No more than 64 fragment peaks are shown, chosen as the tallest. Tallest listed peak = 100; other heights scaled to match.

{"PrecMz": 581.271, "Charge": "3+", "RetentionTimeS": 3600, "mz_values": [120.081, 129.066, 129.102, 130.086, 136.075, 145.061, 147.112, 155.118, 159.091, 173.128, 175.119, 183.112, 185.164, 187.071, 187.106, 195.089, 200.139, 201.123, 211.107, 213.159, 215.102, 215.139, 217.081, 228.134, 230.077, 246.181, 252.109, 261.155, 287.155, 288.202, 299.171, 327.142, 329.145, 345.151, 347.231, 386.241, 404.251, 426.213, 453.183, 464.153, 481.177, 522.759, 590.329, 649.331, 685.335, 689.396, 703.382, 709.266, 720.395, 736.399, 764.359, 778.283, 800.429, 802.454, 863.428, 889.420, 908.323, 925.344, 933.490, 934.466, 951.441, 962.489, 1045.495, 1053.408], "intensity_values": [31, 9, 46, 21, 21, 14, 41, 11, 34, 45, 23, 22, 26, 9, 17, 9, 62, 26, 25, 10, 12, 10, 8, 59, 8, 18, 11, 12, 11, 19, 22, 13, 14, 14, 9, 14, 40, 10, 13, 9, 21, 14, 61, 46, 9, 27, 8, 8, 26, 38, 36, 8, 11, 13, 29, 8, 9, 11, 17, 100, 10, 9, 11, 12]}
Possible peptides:
1. NDNHPMSEQVWGTVK (confident, 99%)
Formula: C74H112N22O25S
Calculated monoisotopic mass: 1740.7890 Da
Stretches of unproven order: N1-D2, N3-H4, P5-M6, S7-E8
Matched peaks: y1-H2O (129.10); y1-NH3 (130.09); y1 (147.11); immonium W (159.09); b2 (230.08); y2 (246.18); y5-NH3++ (287.16); y3 (347.23); y4-H2O (386.24); y4 (404.25); a4 (453.18); b4-NH3 (464.15); b4 (481.18); y5 (590.33); y6 (689.40); b6 (709.27); y7-NH3 (800.43); b8-NH3 (908.32); b8 (925.34); b9 (1053.41)
Probable co-eluting peptide: VQAVDMTELR/2 at m/z 581.30, with y1 (175.12); b2 (228.13); y2 (288.20); b3 (299.17); y5 (649.33); y6 (764.36); y7 (863.43); y8 (934.47)

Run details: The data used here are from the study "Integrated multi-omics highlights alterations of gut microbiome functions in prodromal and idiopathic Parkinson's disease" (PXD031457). Multi-omics study (metagenomics, metatranscriptomics, metabolomics and metaproteomics) of fecal microbiomes from people with Parkinson's disease, people with idiopathic REM sleep behaviour disorder (a prodrome of Parkinson's disease) and healthy controls. These runs are label-free metaproteomics of stool samples, aimed at functional differences of the gut microbiome between the groups. Recorded for this sample: organism: human gut metagenome; material: feces. The proteins underwent trypsin digestion. Note that the instrument was Q Exactive HF.